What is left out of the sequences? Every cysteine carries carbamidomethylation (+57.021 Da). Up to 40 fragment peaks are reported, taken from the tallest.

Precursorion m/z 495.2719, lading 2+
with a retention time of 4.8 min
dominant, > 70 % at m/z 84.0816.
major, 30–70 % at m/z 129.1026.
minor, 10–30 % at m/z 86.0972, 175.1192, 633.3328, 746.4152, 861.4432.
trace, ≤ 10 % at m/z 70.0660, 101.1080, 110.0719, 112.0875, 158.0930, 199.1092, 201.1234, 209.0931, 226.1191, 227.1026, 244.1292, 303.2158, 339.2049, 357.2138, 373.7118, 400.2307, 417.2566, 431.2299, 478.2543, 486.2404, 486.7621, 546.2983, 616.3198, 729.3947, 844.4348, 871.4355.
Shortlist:
#1 KDISENKR (near certain, 99%)
Molecular formula: C40H72N14O15; Theoretical neutral mass: 988.5302 Da; Error: -0.9 ppm; Share of listed intensity explained: 81%; Bond coverage: 7 of 7; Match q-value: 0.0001; Source protein: Heat shock cognate 71 kDa protein (Hspa8, P63017); Location: 251-258; Species: Mus musculus; Observed mass: 988.529 Da
Annotation:
84.0816 → K-NH3 immonium
861.4432 → y7
175.1192 → y1
633.3328 → y5
746.4152 → y6
86.0972 → L/I immonium
244.1292 → b2
226.1191 → b2-H2O
486.7621 → precursor-NH3²⁺
101.1080 → a1
227.1026 → b2-NH3
417.2566 → y3
546.2983 → y4
201.1234 → internal IS
357.2138 → b3
112.0875 → R-NH3 immonium
373.7118 → y6²⁺
431.2299 → y7²⁺
303.2158 → y2
158.0930 → y1-NH3
339.2049 → b3-H2O
729.3947 → y6-NH3
400.2307 → y3-NH3

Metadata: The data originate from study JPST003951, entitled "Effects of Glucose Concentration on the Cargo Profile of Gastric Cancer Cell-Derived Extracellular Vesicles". Source organism: Mus musculus. The study asks how glucose availability shapes the cargo of extracellular vesicles released by gastric cancer cells. GAN-KP mouse gastric cancer cells were cultured in normal glucose, high glucose or long-term high glucose (a model of chronic diabetes), and EVs from the conditioned media were profiled by proteomics and transcriptomics. Recorded for this sample: strain: GAN-KP gastric cancer cells; material: extracellular vesicles from conditioned medium. Proteins were proteolysed with trypsin. The instrument in this experiment was Q Exactive.